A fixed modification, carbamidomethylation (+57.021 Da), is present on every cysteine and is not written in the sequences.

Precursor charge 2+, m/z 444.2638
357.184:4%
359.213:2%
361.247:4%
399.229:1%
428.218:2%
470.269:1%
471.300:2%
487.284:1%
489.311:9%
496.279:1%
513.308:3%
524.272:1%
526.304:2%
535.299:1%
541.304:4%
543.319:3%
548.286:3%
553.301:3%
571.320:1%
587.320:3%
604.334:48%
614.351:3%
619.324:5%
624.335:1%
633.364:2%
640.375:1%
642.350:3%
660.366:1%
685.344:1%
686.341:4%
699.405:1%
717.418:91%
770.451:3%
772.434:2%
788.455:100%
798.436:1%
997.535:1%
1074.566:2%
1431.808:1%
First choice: VAIDQLTK
Estimated confidence: near certain
Formula: C39H70N10O13
Matched intensity: 82%
Observed mass: 886.513 Da
Order taken from the database: T7-K8
Peak annotations: 359.213 is y6++ | 361.247 is y3 | 399.229 is b4 | 428.218 is internal AIDQ | 471.300 is y4-H2O | 489.311 is y4 | 604.334 is y5 | 640.375 is b6 | 699.405 is y6-H2O | 717.418 is y6 | 770.451 is y7-H2O | 788.455 is y7

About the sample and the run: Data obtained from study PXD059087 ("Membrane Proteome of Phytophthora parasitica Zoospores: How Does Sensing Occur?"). Species of origin: Phytophthora nicotianae. The sample: material: zoospore flagella membrane fraction; time: zoospore stage; medium: V8 liquid medium, then 2% water agar for 7 days, zoospores released in water; extract: membrane-enriched (Mem-PER), SDS-PAGE gel band in-gel tryptic digest. Peptides were generated by digestion with trypsin. The mass spectrometer was timsTOF Pro.